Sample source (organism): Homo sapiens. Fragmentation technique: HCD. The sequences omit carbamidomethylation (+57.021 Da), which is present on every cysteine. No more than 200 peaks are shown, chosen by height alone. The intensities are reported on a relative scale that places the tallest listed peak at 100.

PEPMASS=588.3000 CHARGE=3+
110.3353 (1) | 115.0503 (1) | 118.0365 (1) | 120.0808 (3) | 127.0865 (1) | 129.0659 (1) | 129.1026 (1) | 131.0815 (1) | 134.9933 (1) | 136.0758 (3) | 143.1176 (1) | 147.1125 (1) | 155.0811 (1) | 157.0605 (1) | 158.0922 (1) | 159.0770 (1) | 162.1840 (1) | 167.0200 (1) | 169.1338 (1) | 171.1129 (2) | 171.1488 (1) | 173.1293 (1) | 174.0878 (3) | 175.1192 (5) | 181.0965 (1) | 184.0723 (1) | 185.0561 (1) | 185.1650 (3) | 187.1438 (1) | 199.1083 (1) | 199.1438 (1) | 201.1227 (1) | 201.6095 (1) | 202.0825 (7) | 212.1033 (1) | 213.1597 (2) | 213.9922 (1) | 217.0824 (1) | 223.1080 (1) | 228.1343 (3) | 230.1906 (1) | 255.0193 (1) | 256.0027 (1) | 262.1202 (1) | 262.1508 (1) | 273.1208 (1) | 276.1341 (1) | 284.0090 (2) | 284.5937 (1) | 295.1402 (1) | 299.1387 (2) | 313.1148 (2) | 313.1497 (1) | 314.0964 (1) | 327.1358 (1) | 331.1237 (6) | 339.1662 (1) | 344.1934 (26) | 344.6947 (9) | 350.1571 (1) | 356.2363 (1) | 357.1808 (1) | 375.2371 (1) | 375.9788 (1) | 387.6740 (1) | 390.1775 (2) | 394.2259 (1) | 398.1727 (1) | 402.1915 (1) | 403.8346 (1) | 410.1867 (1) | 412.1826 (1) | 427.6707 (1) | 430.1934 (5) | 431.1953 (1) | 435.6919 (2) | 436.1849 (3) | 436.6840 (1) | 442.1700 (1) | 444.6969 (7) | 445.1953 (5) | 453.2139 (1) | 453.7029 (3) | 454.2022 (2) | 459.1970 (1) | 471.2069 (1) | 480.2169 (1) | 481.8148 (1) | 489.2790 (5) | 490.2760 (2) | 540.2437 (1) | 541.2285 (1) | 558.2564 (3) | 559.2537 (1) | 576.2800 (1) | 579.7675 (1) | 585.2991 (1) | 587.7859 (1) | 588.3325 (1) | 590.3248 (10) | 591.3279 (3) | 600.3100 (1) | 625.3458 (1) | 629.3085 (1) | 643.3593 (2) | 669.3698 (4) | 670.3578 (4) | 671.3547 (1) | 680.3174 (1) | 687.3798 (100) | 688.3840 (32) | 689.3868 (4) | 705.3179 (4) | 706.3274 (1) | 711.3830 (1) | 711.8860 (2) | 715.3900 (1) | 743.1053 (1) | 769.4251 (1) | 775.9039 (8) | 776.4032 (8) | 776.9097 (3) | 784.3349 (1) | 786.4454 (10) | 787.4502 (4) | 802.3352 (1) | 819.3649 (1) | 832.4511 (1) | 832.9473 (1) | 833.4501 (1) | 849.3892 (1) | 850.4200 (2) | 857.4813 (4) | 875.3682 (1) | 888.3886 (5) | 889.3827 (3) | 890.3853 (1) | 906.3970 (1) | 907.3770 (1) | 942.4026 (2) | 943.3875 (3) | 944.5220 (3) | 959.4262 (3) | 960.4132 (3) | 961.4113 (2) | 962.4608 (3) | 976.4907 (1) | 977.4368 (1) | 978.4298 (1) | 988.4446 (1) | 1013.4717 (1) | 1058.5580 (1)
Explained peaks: y6 = 687.3798, y6 isotope = 688.3840, y6^2+ = 344.1934, y7 = 786.4454, y5 = 590.3248, y6^2+ isotope = 344.6947, b2 = 202.0825, b3 = 331.1237, y4 = 489.2790, b4 = 430.1934, y1 = 175.1192, b8-18 = 888.3886, y8 = 857.4813, y6-18 = 669.3698, y7 isotope = 787.4502, y6-17 = 670.3578, b6 = 705.3179, y6 2nd isotope = 689.3868, b9-17 = 960.4132, b5 = 558.2564, a2 = 174.0878, imm. F = 120.0808, y9 = 944.5220, y5 isotope = 591.3279, b9-18 = 959.4262, int. VQ = 228.1343, b9-17 isotope = 961.4113, b3-18 = 313.1148, int. QFN = 390.1775, int. AV = 171.1129, b2-18 = 184.0723, b8 = 906.3970, int. FN = 262.1202, b4 isotope = 431.1953, b9 = 977.4368, int. PTN = 313.1497, y2 = 262.1508, b5-18 = 540.2437, y10 = 1058.5580, int. PT = 199.1083, int. PTN-18 = 295.1402, b7-17 = 802.3352, b6 isotope = 706.3274, b5-17 = 541.2285, int. SA = 159.0770, y3 = 375.2371, int. AV-28 = 143.1176, b7 = 819.3649, b2-17 = 185.0561, b4-18 = 412.1826, y7-17 = 769.4251, int. SE = 217.0824, int. NSA = 273.1208, b3-17 = 314.0964, int. LS = 201.1227, int. QF = 276.1341, int. PT-18 = 181.0965, int. SA-28 = 131.0815, y1-17 = 158.0922, int. LS-28 = 173.1293
Rank 1: NSEVQFNSAVPTNLSR
Match probability: 0.90
Runners-up: none
Calculated monoisotopic mass: 1761.8646 Da | Bonds covered: 14 of 15 | Protein match: Mitochondrial tRNA methylthiotransferase CDK5RAP1 (CDK5RAP1, Q96SZ6) | Position in protein: 324-339 | Organism: Homo sapiens | Order not shown by the fragments: N1-S2